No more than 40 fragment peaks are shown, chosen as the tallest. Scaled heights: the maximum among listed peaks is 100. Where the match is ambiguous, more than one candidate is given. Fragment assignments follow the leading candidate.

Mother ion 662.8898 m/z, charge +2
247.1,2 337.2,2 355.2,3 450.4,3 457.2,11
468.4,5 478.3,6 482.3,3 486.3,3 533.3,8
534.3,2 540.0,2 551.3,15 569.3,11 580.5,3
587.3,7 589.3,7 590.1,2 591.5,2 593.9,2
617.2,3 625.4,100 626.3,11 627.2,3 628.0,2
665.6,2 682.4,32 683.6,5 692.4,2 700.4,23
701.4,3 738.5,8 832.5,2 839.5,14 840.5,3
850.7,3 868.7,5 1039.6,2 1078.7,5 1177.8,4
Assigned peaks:
247.1 y2
457.2 y4
625.4 y6
738.5 y7
839.5 y8
1039.6 y10
486.3 b5
587.3 b6
700.4 b7
868.7 b9
1078.7 b11
1177.8 b12
355.2 b4-H2O
569.3 b6-H2O
682.4 b7-H2O
626.3 y6 isotope
701.4 b7 isotope
Putative peptide: TAISITIPAPLVE - secure
Modified residues: none | Elemental formula: C61H105N13O19 | Calculated monoisotopic mass: 1323.7650 Da | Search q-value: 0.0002

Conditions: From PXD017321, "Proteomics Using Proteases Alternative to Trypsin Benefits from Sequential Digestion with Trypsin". Sample species: Schizosaccharomyces pombe OY26. Sample conditions: strain: oy26; material: whole cell lysate; extract: in-gel digest with GluC. Enzyme used for proteolysis: Glu-C. The peptide ions were fragmented by CID; the mass spectrometer was LTQ Orbitrap Elite. Expect fragment mass errors of up to 0.5 m/z.